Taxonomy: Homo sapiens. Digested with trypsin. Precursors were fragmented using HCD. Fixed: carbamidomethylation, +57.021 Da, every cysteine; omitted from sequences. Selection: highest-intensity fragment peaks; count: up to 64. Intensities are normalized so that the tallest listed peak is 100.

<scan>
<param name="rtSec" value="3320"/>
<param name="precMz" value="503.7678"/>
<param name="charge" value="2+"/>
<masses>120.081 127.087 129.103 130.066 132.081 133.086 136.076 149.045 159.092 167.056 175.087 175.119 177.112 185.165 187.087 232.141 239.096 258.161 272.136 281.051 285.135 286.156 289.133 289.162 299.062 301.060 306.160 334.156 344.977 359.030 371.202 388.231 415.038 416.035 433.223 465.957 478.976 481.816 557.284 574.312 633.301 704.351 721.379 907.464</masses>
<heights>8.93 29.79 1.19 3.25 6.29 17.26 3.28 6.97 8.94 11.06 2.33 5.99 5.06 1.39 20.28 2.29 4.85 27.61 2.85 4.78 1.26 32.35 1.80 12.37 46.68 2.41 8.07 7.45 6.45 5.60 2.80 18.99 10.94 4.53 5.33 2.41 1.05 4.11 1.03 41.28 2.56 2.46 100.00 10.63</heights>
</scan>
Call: VWFWVGGR - near certain
Mods: none
Molecular formula: C51H67N13O9
Monoisotopic mass: 1005.5185 Da
Matched intensity: 59%
Bonds covered: 7 of 7
Protein match: Interleukin-27 receptor subunit alpha (IL27RA, Q6UWB1)
Position in protein: 268-275
Protein's organism: Homo sapiens
Order not shown by the fragments: none
Fragment ions:
120.08 → F immonium
159.09 → W immonium
175.12 → y1
232.14 → y2
258.16 → a2
272.14 → y3-NH3
286.16 → b2
289.16 → y3
306.16 → internal-WF-CO
334.16 → internal-WF
371.20 → y4-NH3
388.23 → y4
433.22 → b3
557.28 → y5-NH3
574.31 → y5
704.35 → y6-NH3
721.38 → y6
907.46 → y7